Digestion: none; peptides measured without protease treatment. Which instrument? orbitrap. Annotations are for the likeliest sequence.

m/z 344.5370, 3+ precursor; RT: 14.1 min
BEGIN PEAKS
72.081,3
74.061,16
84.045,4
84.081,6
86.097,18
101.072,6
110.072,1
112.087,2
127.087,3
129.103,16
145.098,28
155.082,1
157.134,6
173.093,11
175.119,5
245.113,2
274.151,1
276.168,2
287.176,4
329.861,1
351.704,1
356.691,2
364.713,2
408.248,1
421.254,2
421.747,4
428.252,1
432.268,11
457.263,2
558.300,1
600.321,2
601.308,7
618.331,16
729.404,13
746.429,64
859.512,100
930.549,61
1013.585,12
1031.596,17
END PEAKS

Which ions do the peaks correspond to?
74.061 a1
84.081 immonium K-NH3
86.097 immonium L/I
112.087 immonium R-NH3
145.098 a2
155.082 b2-H2O
173.093 b2
175.119 y1
274.151 y4^2+
276.168 y2
287.176 y7^3+
364.713 y6-H2O^2+
421.254 y7-H2O^2+
421.747 y7-NH3^2+
428.252 int. IKAD
432.268 y3
457.263 y8-NH3^2+
600.321 y5-H2O
601.308 y5-NH3
618.331 y5
729.404 y6-NH3
746.429 y6
859.512 y7
930.549 y8
1031.596 parent

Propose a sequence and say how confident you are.
TAIKADRTR, secure